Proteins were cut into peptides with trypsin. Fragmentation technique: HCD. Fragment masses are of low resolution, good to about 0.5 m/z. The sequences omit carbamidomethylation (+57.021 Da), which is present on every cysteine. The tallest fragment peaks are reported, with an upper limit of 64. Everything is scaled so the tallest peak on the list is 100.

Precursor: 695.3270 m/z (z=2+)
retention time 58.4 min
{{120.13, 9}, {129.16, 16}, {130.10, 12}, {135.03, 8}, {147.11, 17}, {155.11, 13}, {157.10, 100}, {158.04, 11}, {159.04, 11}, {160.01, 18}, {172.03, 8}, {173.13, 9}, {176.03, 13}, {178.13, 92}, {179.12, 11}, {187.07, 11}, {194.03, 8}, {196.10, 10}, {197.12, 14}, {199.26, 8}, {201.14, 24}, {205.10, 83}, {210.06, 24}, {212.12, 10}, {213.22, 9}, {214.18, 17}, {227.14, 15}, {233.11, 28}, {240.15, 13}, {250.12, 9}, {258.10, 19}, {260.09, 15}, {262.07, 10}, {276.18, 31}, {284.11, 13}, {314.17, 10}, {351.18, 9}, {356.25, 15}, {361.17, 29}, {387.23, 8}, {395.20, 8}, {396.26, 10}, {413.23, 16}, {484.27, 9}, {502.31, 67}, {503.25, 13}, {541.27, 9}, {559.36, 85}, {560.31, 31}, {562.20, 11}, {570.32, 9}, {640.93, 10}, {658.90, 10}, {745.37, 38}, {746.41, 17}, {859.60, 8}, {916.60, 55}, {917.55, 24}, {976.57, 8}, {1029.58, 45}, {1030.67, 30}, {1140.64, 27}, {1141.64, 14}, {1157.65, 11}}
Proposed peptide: TMQLGNWGPEEK [99%]
Mods: none
Explained intensity: 47%
Bonds covered: 8 of 11
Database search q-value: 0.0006
Ion assignments:
m/z 559.36: y5
m/z 205.10: a2
m/z 502.31: y4
m/z 916.60: y8
m/z 1029.58: y9
m/z 745.37: y6
m/z 560.31: y5 13C
m/z 276.18: y2
m/z 1030.67: y9 13C
m/z 361.17: b3
m/z 233.11: b2
m/z 917.55: y8 13C
m/z 147.11: y1
m/z 746.41: y6 13C
m/z 129.16: y1-H2O
m/z 1157.65: y10
m/z 484.27: y4-H2O
m/z 541.27: y5-H2O
m/z 387.23: y3-H2O